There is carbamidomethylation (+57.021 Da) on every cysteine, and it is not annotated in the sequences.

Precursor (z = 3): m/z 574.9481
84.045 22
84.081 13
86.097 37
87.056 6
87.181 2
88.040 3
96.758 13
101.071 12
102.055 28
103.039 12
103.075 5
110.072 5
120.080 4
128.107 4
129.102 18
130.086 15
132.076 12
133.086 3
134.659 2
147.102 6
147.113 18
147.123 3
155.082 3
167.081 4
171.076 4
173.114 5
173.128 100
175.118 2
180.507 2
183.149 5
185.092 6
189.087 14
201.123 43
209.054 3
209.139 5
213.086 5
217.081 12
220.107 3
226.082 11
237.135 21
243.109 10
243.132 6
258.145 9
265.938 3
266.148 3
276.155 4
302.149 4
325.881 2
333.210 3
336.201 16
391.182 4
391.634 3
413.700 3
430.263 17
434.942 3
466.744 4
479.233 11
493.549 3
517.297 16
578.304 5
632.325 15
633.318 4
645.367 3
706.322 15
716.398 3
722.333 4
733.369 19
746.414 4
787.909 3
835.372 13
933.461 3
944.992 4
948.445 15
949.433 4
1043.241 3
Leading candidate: NQVHVPDAETDSPSVK
Estimated confidence: 99%
Close rivals: -
Calculated monoisotopic mass: 1721.8220 Da; Explained intensity: 36%; Source protein: Uncharacterized protein (TRIADDRAFT_25019, B3RXU7)
Peak annotations: 147.113 y1 | 333.210 y3 | 430.263 y4 | 517.297 y5 | 632.325 y6 | 733.369 y7 | 933.461 y9 | 243.109 b2 | 479.233 b4 | 578.304 b5 | 129.102 y1-18 | 130.086 y1-17 | 226.082 b2-17 | 87.056 a1 | 336.201 int(VHV) | 84.045 immonium E-18 | 84.081 immonium K-17 | 88.040 immonium D | 101.071 immonium Q | 102.055 immonium E | 110.072 immonium H
Another precursor seems to contribute: TVLESLDDEK [z=2] - 201.123 b2 | 276.155 y2 | 391.182 y3 | 706.322 y6 | 835.372 y7 | 948.445 y8

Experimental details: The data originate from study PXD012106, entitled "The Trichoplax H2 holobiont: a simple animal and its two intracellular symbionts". Biological source: Trichoplax sp. H2. Sample conditions: material: whole animals. The protease here was trypsin. Acquisition: HCD on Q Exactive.